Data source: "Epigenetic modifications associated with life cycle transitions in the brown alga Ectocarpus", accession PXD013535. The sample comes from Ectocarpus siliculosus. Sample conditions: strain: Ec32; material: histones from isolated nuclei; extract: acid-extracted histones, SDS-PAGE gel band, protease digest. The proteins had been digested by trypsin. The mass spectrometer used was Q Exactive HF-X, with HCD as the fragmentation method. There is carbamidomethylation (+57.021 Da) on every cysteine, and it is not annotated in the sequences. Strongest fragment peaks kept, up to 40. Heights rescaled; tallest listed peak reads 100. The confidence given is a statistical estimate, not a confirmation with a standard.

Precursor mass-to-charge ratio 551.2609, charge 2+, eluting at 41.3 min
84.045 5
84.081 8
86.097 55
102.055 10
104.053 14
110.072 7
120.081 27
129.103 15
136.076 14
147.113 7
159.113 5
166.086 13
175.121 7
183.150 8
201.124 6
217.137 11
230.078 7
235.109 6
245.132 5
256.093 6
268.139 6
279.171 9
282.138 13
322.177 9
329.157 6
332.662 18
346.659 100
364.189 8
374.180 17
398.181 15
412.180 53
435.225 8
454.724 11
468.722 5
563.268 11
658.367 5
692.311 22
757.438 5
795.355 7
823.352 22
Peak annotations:
m/z 346.659: b6++
m/z 86.097: imm L/I
m/z 412.180: b7++
m/z 120.081: imm F
m/z 823.352: b7
m/z 692.311: b6
m/z 104.053: imm M
m/z 282.138: b5++
m/z 166.086: y1
m/z 217.137: internal-MI-CO
m/z 563.268: b5
m/z 102.055: imm E
m/z 279.171: y2
m/z 795.355: a7
m/z 110.072: imm H
m/z 329.157: b3
m/z 468.722: b8++
m/z 245.132: internal-MI
m/z 84.045: imm E-H2O
Rank 1: GDRPHEMIF
ID confidence: 0.99
Calculated monoisotopic mass: 1100.5073 Da
Intensity explained: 68%
Cleavages seen: 5 of 8
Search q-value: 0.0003
Protein match: 60S ribosomal protein L6 (Esi_0055_0025, D7G468)
Residues: 171-179
Taxon: Ectocarpus siliculosus
Observed mass: 1100.507 Da
Order not fixed by the main ion series: G1-R3, P4-H5